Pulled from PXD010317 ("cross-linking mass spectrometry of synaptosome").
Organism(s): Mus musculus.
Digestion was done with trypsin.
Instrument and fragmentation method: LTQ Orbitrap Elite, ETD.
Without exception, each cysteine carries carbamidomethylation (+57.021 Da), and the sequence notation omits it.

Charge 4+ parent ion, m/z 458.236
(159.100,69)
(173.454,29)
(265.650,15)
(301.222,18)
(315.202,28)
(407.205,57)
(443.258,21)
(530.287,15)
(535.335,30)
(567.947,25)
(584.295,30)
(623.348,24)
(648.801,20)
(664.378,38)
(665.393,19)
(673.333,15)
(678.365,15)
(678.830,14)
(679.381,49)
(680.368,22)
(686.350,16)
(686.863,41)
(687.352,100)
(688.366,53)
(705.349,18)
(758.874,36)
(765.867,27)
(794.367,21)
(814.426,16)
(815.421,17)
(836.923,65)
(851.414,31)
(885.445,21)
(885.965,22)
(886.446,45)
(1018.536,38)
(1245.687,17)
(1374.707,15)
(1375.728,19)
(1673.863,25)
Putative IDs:
  LLGHPEAPDAEPGSAGRR (0.99)
PTMs: none
Monoisotopic mass: 1828.9180 Da
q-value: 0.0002
From protein: Voltage-gated potassium channel regulatory subunit KCNG2 (Kcng2, F7A6P6)
Protein's organism: Mus musculus
Measured neutral mass: 1828.915 Da
Order taken from the database: H4-P5, A7-A10, E11-G13, A15-G16
Interpreted peaks:
- z1, 159.10
- z2, 315.20
- z4, 443.26
- z5, 530.29
- z5 2+, 265.65
- z8 2+, 407.21
- z12 2+, 584.30
- z13 2+, 648.80
- z15 2+, 765.87
- z16 2+, 794.37
- c3, 301.22
- c5, 535.34
- c6, 664.38
- c10, 1018.54
- c16 2+, 758.87
- c17 2+, 836.92